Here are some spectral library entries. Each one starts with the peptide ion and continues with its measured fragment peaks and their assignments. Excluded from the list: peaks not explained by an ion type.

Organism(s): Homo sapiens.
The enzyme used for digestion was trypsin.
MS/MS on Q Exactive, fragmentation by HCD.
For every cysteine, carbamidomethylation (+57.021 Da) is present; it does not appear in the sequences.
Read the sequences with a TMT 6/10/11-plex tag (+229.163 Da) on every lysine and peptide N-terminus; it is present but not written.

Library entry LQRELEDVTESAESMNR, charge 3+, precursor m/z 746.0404
158.092 6 y1-NH3
175.119 27 y1
230.170 82 tag ion
272.135 9 y2-NH3
288.118 5 int(ESA)
315.259 5 a1
343.254 13 b1
370.219 10 b4-NH3^2+
378.731 6 b4^2+
471.312 6 b2
490.207 6 y4-NH3
499.794 16 b6^2+
507.234 27 y4
557.308 100 b7^2+
606.842 13 b8^2+
610.387 6 b3-NH3
636.278 9 y5
648.360 10 b9-H2O^2+
657.366 13 b9^2+
707.315 12 y6
721.888 19 b10^2+
739.428 19 b4-NH3
740.037 6 parent-H2O^3+
756.398 10 b11-H2O^2+
765.400 20 b11^2+
791.915 8 b12-H2O^2+
794.345 31 y7
800.924 6 b12^2+
865.446 9 b13^2+
899.950 5 b14-H2O^2+
923.388 15 y8
1024.434 26 y9
1096.589 10 b7-NH3
1113.613 11 b7
1123.501 29 y10
1238.537 6 y11
Certainty: 99%

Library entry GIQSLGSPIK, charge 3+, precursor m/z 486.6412
145.061 3 int(GS)
157.097 3 int(SP-CO)
167.082 1 int(SP-H2O)
173.129 5 int(SL-CO)
183.149 20 int(PI-CO)
185.092 3 int(SP)
201.123 3 int(SL)
211.144 3 int(PI)
230.170 29 tag ion
259.196 2 a1
287.192 15 b1
293.710 21 y3^2+
356.731 4 y5-H2O^2+
372.281 17 a2
376.276 100 y1
400.276 41 b2
489.360 59 y2
500.339 7 a3
528.334 61 b3
586.371 2 y9^2+
586.413 55 y3
587.371 20 a4
597.356 34 b4-H2O
615.367 75 b4
673.445 5 y4
700.456 11 a5
710.442 3 b5-H2O
712.454 10 y5-H2O
728.452 10 b5
730.466 18 y5
785.472 22 b6
844.510 7 a7
854.495 4 b7-H2O
872.509 4 b7
Certainty: 99%

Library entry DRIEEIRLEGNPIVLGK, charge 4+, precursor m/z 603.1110
183.149 7 int(PI-CO)
211.144 3 int(PI)
230.170 18 tag ion
251.153 2 b2^2+
345.197 4 b1
372.216 2 b4^2+
376.276 15 y1
381.222 3 b7^3+
433.297 79 y2
436.738 3 b5^2+
461.932 4 b9^3+
480.939 5 b10^3+
484.272 2 b2-NH3
501.298 2 b2
518.953 54 b11^3+
546.382 65 y3
551.304 62 b12^3+
562.817 6 b7-NH3^2+
571.331 3 b7^2+
588.999 5 b13^3+
619.357 3 b8-NH3^2+
645.450 57 y4
683.385 4 b9-H2O^2+
683.881 5 b9-NH3^2+
692.394 6 b9^2+
711.899 1 b10-H2O^2+
712.390 6 b10-NH3^2+
720.905 7 b10^2+
726.398 2 b4-NH3
743.428 3 b4
758.535 2 y5
768.919 8 b11-H2O^2+
769.414 26 b11-NH3^2+
777.926 100 b11^2+
817.940 4 b12-NH3^2+
826.453 12 b12^2+
855.440 2 b5-NH3
855.586 1 y6
872.468 6 b5
874.483 3 b13-NH3^2+
882.995 10 b13^2+
932.528 3 b14^2+
933.030 4 b14^2+ iso1
Certainty: 99%